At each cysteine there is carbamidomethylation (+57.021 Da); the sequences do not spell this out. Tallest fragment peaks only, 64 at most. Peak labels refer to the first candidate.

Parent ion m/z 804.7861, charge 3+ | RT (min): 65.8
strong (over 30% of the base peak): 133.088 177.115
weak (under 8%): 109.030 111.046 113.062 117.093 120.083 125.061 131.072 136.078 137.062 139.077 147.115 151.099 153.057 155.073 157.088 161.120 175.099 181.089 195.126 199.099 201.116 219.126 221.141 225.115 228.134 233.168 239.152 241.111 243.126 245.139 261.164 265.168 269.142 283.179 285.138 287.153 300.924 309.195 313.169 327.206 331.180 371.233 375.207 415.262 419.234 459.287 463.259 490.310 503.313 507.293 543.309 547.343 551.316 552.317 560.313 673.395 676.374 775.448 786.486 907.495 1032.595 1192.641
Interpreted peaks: immonium Y (136.08), y1 (147.12), b10-H2O^2+ (552.32), y5 (560.31), y6 (673.40), y7 (786.49), b8 (907.50), y10 (1192.64)
Possible sequences:
1) ELLHVTDVITVENYLLGEVQK (prob. 0.90)
Modifications: none
Formula: C109H178N26O35
Calculated monoisotopic mass: 2411.2948 Da
Mass error: +17.3 ppm
Explained intensity: 5%
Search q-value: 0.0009
Protein: DNA-directed RNA polymerase subunit beta' (rpoC, P77839)
Order not shown by the fragments: E1-V8, I9-V11, E12-Y14, G17-Q20

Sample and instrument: Experimental condition: material: bacterial cells; medium: meat simulation medium; time: exponential growth phase. Proteolysis: trypsin. MS instrument: Q Exactive HF-X | fragmentation: HCD.